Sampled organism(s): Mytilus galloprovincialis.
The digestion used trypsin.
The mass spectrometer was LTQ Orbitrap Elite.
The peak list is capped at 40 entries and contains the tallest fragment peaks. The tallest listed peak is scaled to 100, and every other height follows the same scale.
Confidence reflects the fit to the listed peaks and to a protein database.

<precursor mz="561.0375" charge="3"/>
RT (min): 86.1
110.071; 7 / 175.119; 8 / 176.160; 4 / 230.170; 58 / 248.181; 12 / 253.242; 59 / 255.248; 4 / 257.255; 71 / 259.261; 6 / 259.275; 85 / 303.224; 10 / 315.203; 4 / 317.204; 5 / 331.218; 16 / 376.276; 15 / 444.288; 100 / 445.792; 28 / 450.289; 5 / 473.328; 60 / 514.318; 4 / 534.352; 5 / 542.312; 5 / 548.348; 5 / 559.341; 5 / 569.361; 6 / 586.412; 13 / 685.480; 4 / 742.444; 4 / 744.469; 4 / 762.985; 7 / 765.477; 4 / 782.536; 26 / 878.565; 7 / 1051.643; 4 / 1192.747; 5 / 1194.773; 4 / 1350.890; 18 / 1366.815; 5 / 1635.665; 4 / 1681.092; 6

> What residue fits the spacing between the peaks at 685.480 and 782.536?
With a residue mass of 97.053, proline (P) matches the gap of 97.056.

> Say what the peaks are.
y1: 376.276
y2: 473.328
y3: 586.412
y4: 685.480
y5: 782.536
y8: 1350.890
b1: 331.218
b3: 542.312
b4 2+: 450.289
b6 2+: 548.348
a1: 303.224
a3: 514.318
prec: 1681.092
int. PNK[TMT6plex]: 569.361
int. PNK[TMT6plex]PV: 765.477
int. PNK[TMT6plex]PVL: 878.565
cleaved tag: 230.170

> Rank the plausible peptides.
[TMT6plex]-TPNK[TMT6plex]PVLPK[TMT6plex] [99%]

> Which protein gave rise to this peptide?
DNA-repair protein XRCC4 (MGAL_10B091545, A0A8B6EY82), residues 286 to 294.

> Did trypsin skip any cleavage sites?
No site was missed.